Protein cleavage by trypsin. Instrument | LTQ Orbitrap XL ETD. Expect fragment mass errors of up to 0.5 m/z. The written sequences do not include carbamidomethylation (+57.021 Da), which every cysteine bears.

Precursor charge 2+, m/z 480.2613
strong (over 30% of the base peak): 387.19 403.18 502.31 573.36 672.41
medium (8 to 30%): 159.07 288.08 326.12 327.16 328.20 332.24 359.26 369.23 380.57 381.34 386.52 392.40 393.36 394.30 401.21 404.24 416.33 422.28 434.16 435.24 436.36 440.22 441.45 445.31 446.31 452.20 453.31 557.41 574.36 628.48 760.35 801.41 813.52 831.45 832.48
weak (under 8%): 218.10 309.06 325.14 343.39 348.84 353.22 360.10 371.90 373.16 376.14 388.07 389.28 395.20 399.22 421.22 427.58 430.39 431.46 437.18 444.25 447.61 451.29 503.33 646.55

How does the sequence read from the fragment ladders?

Since the precursor at m/z 480.2613 has charge 2+, its neutral mass is 958.508 Da.

y series | from C-terminus | start H2O + H+ (19.018):
y2 218.10: +199.08 = a gap that may be A + K/Q (this step gives no order)
y3 332.24: +114.14 = N
y4 403.18: +70.94 = A
y5 502.31: +99.13 = V
y6 573.36: +71.05 = A
y7 672.41: +99.05 = V
y8 801.41: +129.00 = E
From the last y ion to the whole peptide (MH+): 158.11 = a gap that may be A + S, or G + T (this step gives no order)

Beginning at a proton (1.007), read the b ions from the N-terminus:
b2 159.07: +158.06 = a gap that may be A + S, or G + T (this step gives no order)
b3 288.08: +129.01 = E
b4 387.19: +99.11 = V
b6 557.41: +170.22 = a gap that may be A + V, or G + L/I (this step gives no order)
b7 628.48: +71.07 = A
b9 813.52: +185.04 = a gap that may be A + N, or G + K/Q (this step gives no order)
Mass difference, last b ion to MH+ minus H2O: 127.98 = K/Q

b 813.52 plus y 218.10 differs from the neutral mass plus two protons by 71.10 = A

Sequence with mass gaps: (158.06 Da)EVAVANA(K/Q).

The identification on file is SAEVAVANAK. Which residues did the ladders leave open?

Gap 158.06 -> SA (158.069)
The whole peptide comes to 958.508 Da, against 958.508 measured.

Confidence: 99%
Annotated peaks: 218.10 y2; 332.24 y3; 403.18 y4; 502.31 y5; 573.36 y6; 672.41 y7; 801.41 y8; 401.21 y8 2+; 159.07 b2; 288.08 b3; 387.19 b4; 557.41 b6; 628.48 b7; 813.52 b9; 369.23 b4-H2O; 440.22 b5-H2O; 359.26 a4; 388.07 b4 M+1; 404.24 y4 M+1; 503.33 y5 M+1; 574.36 y6 M+1